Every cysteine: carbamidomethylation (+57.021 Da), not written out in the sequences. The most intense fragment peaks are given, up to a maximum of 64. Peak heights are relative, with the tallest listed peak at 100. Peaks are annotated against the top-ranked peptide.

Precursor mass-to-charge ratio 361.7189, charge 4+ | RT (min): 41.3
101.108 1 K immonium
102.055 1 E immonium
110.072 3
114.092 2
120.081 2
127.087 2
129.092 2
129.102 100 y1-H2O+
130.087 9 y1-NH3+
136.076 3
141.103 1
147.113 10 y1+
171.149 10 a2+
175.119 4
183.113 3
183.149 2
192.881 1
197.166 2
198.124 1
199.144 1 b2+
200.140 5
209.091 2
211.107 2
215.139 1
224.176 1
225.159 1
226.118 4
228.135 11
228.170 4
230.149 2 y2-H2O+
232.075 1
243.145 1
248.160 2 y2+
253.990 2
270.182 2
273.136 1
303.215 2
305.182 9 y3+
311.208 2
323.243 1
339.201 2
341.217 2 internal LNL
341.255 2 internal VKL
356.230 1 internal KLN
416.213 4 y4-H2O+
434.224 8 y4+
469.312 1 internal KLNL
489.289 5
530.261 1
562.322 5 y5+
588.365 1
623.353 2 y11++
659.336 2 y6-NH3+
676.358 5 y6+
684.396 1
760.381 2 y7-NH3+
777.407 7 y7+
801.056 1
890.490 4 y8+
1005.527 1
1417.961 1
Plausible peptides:
  VVKLNLTNKEGTK (99%)
Modifications: none; Mass error: +0.6 ppm; Intensity explained: 69%; Backbone bonds with an ion: 9 of 12; Protein: 30s ribosomal protein S17-like protein (LtaPh_3538600, A0A640KTH7); Protein positions: 195-207; Organism: Leishmania tarentolae; Neutral mass: 1442.846 Da; Stretches of unproven order: K3-N5

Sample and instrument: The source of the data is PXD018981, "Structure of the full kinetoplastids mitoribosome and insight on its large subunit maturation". Species in the dataset: Leishmania tarentolae and Trypanosoma cruzi cruzi. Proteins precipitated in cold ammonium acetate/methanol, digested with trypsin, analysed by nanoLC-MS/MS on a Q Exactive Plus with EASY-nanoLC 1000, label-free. Digested with trypsin. The technique used to fragment the peptides was HCD.